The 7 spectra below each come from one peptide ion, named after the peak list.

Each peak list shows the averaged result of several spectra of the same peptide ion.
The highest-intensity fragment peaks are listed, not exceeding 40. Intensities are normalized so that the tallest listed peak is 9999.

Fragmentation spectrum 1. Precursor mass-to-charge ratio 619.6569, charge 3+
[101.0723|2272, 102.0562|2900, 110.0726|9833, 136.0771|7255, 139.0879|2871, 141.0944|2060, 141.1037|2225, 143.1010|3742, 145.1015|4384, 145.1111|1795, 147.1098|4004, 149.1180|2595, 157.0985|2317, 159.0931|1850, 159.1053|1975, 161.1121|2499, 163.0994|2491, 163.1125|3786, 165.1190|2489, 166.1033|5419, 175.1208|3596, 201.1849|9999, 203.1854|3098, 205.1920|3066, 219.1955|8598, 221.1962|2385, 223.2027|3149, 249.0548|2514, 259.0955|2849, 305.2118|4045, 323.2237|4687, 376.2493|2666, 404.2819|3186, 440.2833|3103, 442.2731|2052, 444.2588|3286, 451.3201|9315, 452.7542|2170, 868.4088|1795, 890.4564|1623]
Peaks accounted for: 451.3201 -> y1 +K[iTRAQ8plex] | 376.2493 -> b1 +[iTRAQ8plex]-A | 868.4088 -> b5 | 102.0562 -> E immonium | 136.0771 -> Y immonium | 305.2118 -> cleaved tag
Sequences that fit: {"[iTRAQ8plex]-AEM[Oxidation]SEYLFDK[iTRAQ8plex]": "highly likely, 90%"}
Formula: C69[13C]14H129N17[15N]2O26S; Protein match: Integration host factor subunit alpha (ihfA, P0A6X7)

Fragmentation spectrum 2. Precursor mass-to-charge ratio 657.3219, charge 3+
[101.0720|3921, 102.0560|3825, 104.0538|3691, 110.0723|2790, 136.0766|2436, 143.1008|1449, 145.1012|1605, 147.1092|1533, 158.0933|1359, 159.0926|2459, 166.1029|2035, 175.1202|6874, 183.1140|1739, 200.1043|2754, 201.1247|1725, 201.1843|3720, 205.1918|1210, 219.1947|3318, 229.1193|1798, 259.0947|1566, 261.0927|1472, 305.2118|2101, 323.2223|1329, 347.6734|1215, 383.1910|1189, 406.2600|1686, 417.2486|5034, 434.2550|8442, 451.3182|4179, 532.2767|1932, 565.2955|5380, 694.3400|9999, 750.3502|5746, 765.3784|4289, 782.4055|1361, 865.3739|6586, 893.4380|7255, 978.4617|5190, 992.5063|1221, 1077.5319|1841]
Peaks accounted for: 175.1202 -> y1 +R | 417.2486 -> y3 +LE | 532.2767 -> y4 +D | 750.3502 -> y6 +SM | 865.3739 -> y7 +D | 978.4617 -> y8 +L | 1077.5319 -> y9 +V | 434.2550 -> b1 +[iTRAQ8plex]-E | 565.2955 -> b2 +M | 694.3400 -> b3 +E | 765.3784 -> b4 +A | 893.4380 -> b5 +Q | 992.5063 -> b6 +V | 158.0933 -> y1-NH3 | 406.2600 -> a1 | 200.1043 -> int AQ | 201.1247 -> int LD-CO | 229.1193 -> int LD | 261.0927 -> int ME | 101.0720 -> Q immonium | 102.0560 -> E immonium | 104.0538 -> M immonium | 305.2118 -> cleaved tag
Sequences that fit: {"[iTRAQ8plex]-EMEAQVLDSMDLER": "almost certain, 99%"}
Formula: C74[13C]7H136N21[15N]O30S2; Protein match: Elongation factor 4 (lepA, P60785)

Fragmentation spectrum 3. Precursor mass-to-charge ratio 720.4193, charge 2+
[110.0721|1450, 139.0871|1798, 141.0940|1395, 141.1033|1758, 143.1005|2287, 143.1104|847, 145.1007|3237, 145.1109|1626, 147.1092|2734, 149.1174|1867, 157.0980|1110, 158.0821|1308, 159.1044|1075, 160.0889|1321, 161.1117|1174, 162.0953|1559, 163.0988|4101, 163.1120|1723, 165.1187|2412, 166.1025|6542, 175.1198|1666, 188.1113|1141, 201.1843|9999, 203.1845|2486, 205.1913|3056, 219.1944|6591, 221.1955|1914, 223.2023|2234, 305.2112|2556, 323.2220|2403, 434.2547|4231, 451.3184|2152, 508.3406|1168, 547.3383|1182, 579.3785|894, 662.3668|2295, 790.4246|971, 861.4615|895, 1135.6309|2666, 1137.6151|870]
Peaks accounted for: 451.3184 -> y1 +K[iTRAQ8plex] | 508.3406 -> y2 +G | 579.3785 -> y3 +A | 434.2547 -> b1 +[iTRAQ8plex]-E | 547.3383 -> b2 +I | 662.3668 -> b3 +D | 790.4246 -> b4 +Q | 861.4615 -> b5 +A | 305.2112 -> cleaved tag
Sequences that fit: {"[iTRAQ8plex]-EIDQAAGK[iTRAQ8plex]": "highly likely, 90%"}
Formula: C48[13C]14H106N16[15N]2O20; Protein match: ATP-dependent RNA helicase HrpA (hrpA, P43329)

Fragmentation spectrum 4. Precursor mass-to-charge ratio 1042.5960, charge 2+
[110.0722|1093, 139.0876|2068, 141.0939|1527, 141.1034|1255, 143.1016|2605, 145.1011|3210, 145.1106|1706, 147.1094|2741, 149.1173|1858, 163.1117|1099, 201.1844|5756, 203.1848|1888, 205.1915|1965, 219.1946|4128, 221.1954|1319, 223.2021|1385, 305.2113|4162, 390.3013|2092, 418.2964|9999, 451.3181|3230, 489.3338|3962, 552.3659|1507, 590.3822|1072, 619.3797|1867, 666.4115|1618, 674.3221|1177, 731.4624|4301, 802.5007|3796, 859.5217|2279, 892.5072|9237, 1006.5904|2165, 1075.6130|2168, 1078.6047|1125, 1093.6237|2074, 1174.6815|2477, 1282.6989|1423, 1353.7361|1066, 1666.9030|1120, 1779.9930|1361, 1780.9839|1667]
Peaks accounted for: 451.3181 -> y1 +K[iTRAQ8plex] | 552.3659 -> y2 +T | 666.4115 -> y3 +N | 892.5072 -> y5 +PE | 1078.6047 -> y7 +SV | 1282.6989 -> y9 +GF | 1353.7361 -> y10 +A | 1666.9030 -> y13 +AEL | 418.2964 -> b1 +[iTRAQ8plex]-I | 489.3338 -> b2 +A | 731.4624 -> b4 +EL | 802.5007 -> b5 +A | 859.5217 -> b6 +G | 1006.5904 -> b7 +F | 1093.6237 -> b8 +S | 1075.6130 -> b8-H2O | 1174.6815 -> b9-H2O | 390.3013 -> a1 | 590.3822 -> a3 | 305.2113 -> cleaved tag
Sequences that fit: {"[iTRAQ8plex]-IAELAGFSVPENTK[iTRAQ8plex]": "almost certain, 99%"}
Formula: C80[13C]14H154N22[15N]2O28; Protein match: Bifunctional aldehyde-alcohol dehydrogenase AdhE (adhE, P0A9Q7)

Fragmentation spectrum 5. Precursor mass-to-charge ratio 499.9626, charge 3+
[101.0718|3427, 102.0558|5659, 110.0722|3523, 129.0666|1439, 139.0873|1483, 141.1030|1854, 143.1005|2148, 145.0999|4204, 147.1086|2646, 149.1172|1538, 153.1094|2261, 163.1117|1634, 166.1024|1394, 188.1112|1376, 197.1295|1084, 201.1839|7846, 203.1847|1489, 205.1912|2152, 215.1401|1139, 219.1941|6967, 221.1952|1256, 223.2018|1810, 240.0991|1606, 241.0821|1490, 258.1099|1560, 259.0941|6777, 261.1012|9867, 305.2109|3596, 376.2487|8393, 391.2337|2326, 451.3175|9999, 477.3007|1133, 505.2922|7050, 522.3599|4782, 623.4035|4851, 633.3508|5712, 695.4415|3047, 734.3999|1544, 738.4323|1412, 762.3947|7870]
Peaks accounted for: 451.3175 -> y1 +K[iTRAQ8plex] | 522.3599 -> y2 +A | 623.4035 -> y3 +T | 376.2487 -> b1 +[iTRAQ8plex]-A | 505.2922 -> b2 +E | 633.3508 -> b3 +Q | 762.3947 -> b4 +E | 477.3007 -> a2 | 734.3999 -> a4 | 101.0718 -> Q immonium | 102.0558 -> E immonium | 305.2109 -> cleaved tag
Sequences that fit: {"[iTRAQ8plex]-AEQELTAK[iTRAQ8plex]": "almost certain, 99%"}
Formula: C51[13C]14H112N16[15N]2O21; Protein match: Glycerol-3-phosphate transporter (glpT, P08194)

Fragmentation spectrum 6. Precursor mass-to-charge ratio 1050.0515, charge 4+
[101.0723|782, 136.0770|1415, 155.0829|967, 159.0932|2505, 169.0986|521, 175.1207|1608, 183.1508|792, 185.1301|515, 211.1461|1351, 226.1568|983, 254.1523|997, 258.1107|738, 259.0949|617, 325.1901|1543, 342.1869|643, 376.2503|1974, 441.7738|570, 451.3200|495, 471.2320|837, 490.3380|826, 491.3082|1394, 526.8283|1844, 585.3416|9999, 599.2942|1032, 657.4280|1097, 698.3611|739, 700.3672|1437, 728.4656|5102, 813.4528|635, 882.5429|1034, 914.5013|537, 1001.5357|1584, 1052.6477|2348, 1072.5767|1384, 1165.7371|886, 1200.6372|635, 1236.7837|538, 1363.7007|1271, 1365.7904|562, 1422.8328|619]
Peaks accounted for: 175.1207 -> y1 +R | 585.3416 -> y5 | 700.3672 -> y6 +D | 813.4528 -> y7 +L | 914.5013 -> y8 +T | 1001.5357 -> y9 +S | 1072.5767 -> y10 +A | 1200.6372 -> y11 +Q | 1363.7007 -> y12 +Y | 376.2503 -> b1 +[iTRAQ8plex]-A | 657.4280 -> b4 +LPA | 728.4656 -> b5 +A | 882.5429 -> b7 +PG | 1052.6477 -> b9 +VA | 1165.7371 -> b10 +I | 1236.7837 -> b11 +A | 1422.8328 -> b13 +EG | 155.0829 -> int PG | 169.0986 -> int PA | 183.1508 -> int LP-CO | 185.1301 -> int AI | 211.1461 -> int LP | 254.1523 -> int PGV | 258.1107 -> int EQ | 325.1901 -> int APGV | 342.1869 -> int PLM | 471.2320 -> int PLME | 599.2942 -> int PLMEQ | 698.3611 -> int PLMEQV | 101.0723 -> Q immonium | 136.0770 -> Y immonium | 159.0932 -> W immonium
Sequences that fit: {"[iTRAQ8plex]-ALPAAPGVAIAEGWQDATLPLMEQVYQASTLDPALER": "almost certain, 99%"}
Formula: C181[13C]7H298N47[15N]O58S; Protein match: Phosphoenolpyruvate-dependent phosphotransferase system (ptsP, P37177)

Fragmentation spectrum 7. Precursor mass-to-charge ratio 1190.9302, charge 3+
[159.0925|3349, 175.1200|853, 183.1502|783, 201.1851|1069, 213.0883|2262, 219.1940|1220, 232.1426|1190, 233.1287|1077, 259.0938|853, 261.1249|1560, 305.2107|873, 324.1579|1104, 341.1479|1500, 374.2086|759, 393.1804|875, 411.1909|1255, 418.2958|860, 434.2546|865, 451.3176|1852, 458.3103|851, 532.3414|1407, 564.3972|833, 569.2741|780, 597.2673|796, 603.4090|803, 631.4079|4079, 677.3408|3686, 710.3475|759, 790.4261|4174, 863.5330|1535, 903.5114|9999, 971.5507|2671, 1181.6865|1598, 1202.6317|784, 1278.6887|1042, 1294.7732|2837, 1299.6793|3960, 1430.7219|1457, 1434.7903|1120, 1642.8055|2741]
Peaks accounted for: 175.1200 -> y1 +R | 232.1426 -> y2 +G | 458.3103 -> y4 +LL | 1202.6317 -> y12 | 1299.6793 -> y13 +P | 1430.7219 -> y14 +M | 1642.8055 -> y16 +PD | 434.2546 -> b1 +[iTRAQ8plex]-E | 677.3408 -> b3 +QD | 790.4261 -> b4 +I | 903.5114 -> b5 +I | 213.0883 -> int PD | 324.1579 -> int PPE | 341.1479 -> int PGGE | 411.1909 -> int PPES | 597.2673 -> int PPESW | 710.3475 -> int PPESWI | 159.0925 -> W immonium | 305.2107 -> cleaved tag
Sequences that fit: {"[iTRAQ8plex]-EQDIIPPESWIGTGTPDMPGGEAAMVELLGR": "highly likely, 90%"}
Formula: C149[13C]7H248N39[15N]O51S2

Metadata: Organism: Escherichia coli. The experiment used HCD for fragmentation.